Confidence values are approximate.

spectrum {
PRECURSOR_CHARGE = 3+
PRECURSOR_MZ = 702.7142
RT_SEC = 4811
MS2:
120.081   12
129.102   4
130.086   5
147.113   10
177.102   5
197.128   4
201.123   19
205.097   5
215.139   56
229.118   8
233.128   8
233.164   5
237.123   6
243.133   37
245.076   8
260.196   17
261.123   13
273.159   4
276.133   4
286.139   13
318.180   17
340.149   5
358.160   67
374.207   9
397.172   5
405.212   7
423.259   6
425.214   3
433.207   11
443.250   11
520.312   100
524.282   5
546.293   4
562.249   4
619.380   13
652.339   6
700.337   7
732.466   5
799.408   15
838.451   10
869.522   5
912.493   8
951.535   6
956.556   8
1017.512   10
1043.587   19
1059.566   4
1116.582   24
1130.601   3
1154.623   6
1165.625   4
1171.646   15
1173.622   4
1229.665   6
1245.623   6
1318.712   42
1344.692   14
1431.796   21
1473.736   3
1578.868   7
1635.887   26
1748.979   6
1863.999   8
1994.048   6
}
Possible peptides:
* LEDIGFIFQSSHLVPYLK | 99%
Elemental formula: C101H152N22O27 | Protein match: Putative hemin import ATP-binding protein HrtA (hrtA, Q99RR8) | Residues: 82-99 | Precursor neutral mass: 2105.121 Da
Matched peaks: 147.113 is y_1, 260.196 is y_2, 423.259 is y_3, 520.312 is y_4, 619.380 is y_5, 732.466 is y_6, 869.522 is y_7, 956.556 is y_8, 1043.587 is y_9, 1171.646 is y_10, 1318.712 is y_11, 1431.796 is y_12, 1578.868 is y_13, 1635.887 is y_14, 1748.979 is y_15, 1863.999 is y_16, 243.133 is b_2, 358.160 is b_3, 129.102 is y_1-H2O, 130.086 is y_1-NH3, 1154.623 is y_10-NH3, 340.149 is b_3-H2O, 215.139 is a_2, 177.102 is internal GF-CO, 197.128 is internal VP, 201.123 is internal DI-CO, 205.097 is internal GF, 229.118 is internal DI, 233.128 is internal PY-CO, 245.076 is internal ED, 261.123 is internal PY, 276.133 is internal FQ, 286.139 is internal DIG, 318.180 is internal IGF, 374.207 is internal PYL, 425.214 is internal SSHL, 433.207 is internal DIGF, 120.081 is imm. F

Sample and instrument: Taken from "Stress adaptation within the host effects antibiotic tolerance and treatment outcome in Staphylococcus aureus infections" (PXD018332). The analysed material came from Staphylococcus aureus. The sample: extract: insoluble protein fraction, trypsin digest. The peptides come from proteins digested with trypsin. Acquisition instrument: Q Exactive.